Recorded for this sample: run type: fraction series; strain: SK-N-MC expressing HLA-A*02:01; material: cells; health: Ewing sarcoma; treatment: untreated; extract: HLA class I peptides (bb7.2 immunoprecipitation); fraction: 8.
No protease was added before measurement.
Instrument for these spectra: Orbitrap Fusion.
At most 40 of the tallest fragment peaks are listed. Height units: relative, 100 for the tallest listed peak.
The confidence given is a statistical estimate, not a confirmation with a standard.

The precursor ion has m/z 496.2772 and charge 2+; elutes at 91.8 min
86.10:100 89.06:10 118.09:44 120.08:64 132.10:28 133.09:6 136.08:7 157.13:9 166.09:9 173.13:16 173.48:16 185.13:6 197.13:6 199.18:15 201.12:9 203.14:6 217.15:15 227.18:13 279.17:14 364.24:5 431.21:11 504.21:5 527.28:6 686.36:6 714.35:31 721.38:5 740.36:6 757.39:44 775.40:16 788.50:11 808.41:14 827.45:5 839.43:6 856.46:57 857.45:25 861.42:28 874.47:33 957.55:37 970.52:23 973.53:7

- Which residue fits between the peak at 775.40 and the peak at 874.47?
  The gap comes to 99.07. The residue that fits is valine (V), residue mass 99.07.

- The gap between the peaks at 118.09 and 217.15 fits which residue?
  The interval measures 99.06 and matches valine (V), residue mass 99.07.

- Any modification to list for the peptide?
  Modifications to report: none.

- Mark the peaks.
  86.10 is L/I immonium, 120.08 is F immonium, 856.46 is b8-H2O, 118.09 is y1, 757.39 is b7-H2O, 874.47 is b8, 857.45 is b8-NH3, 775.40 is b7, 173.13 is TV-CO internal, 199.18 is a2, 217.15 is y2, 227.18 is b2, 201.12 is TV internal, 527.28 is b5

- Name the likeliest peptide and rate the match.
  LLDANFTVV
Assignment confidence: 98%